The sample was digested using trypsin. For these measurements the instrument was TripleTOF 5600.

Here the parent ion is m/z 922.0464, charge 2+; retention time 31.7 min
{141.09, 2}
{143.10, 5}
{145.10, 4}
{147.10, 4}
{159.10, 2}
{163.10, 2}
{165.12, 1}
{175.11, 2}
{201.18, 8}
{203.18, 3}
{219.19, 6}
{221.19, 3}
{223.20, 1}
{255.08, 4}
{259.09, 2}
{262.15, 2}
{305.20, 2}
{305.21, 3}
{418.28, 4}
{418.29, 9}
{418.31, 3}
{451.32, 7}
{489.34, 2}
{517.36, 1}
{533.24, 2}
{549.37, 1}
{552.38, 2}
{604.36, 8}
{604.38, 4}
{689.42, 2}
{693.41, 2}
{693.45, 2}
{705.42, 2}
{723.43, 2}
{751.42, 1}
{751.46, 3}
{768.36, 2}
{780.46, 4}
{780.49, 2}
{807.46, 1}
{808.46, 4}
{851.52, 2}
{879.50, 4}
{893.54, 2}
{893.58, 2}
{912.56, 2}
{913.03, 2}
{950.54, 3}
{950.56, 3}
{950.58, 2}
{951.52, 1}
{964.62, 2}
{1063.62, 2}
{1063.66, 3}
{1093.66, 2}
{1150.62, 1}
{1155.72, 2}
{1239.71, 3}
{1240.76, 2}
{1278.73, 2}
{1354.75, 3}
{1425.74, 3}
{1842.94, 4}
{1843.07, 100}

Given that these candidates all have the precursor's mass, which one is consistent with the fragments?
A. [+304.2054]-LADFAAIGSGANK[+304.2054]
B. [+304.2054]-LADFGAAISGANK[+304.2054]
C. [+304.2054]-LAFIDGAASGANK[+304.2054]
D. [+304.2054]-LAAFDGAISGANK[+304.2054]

[+304.2054]-LADFGAAISGANK[+304.2054], labeled B. Compare the matched b and y ions: 13 for A, 16 for B, 9 for C and 12 for D.

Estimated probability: 99%
Peak identities: 305.21 is tag ion, 418.29 is b1+, 451.32 is y1+, 489.34 is b2+, 604.36 is b3+, 693.41 is y4+, 723.43 is a4+, 751.42 is b4+, 780.46 is y5+, 808.46 is b5+, 879.50 is b6+, 893.54 is y6+, 913.03 is prec-H2O++, 950.54 is b7+, 1063.62 is b8+, 1150.62 is b9+, 1239.71 is y10+, 1278.73 is b11+, 1354.75 is y11+, 1425.74 is y12+, 1843.07 is prec+